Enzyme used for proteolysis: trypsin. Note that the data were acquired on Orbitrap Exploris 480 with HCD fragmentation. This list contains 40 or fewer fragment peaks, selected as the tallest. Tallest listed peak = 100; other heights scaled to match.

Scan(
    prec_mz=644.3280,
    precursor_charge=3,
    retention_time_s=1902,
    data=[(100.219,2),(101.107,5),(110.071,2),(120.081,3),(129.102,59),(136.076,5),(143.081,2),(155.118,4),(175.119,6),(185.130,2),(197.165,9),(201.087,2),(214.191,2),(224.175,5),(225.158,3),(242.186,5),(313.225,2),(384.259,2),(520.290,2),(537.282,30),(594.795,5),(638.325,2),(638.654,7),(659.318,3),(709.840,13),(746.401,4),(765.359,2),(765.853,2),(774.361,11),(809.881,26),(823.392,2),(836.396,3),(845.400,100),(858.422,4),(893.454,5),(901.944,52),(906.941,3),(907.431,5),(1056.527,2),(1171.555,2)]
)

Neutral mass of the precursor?
1929.962 Da, found by subtracting 1.00728 from the m/z and multiplying the difference by 3.

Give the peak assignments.
y1 (175.12); y4 (520.29); y8(2+) (537.28); y9(2+) (594.80); y10(2+) (659.32); y11(2+) (709.84); y12(2+) (774.36); y13(2+) (809.88); y14(2+) (845.40); y15(2+) (901.94); b2 (242.19); b3 (313.23); b4 (384.26); b8 (858.42); y6-NH3 (746.40); y8-NH3 (1056.53); y9-NH3 (1171.56); y12-H2O(2+) (765.36); y12-NH3(2+) (765.85); y14-H2O(2+) (836.40); b2-H2O (224.18); b2-NH3 (225.16); a1 (101.11); a2 (214.19); precursor-H2O(3+) (638.33); precursor-NH3(3+) (638.65); internal AA (143.08); internal LA (185.13); internal AE (201.09); imm. F (120.08); imm. Y (136.08)

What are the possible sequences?
KLAAETEDYFSRLMTR
ID confidence: 99%

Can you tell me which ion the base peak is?
It is y14(2+) at m/z 845.400: the last 14 residues (AAETEDYFSRLMTR), charge 2+.

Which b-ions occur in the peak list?
b2, b3, b4 and b8.

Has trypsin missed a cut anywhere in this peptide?
Yes, 2: after K1 and R12.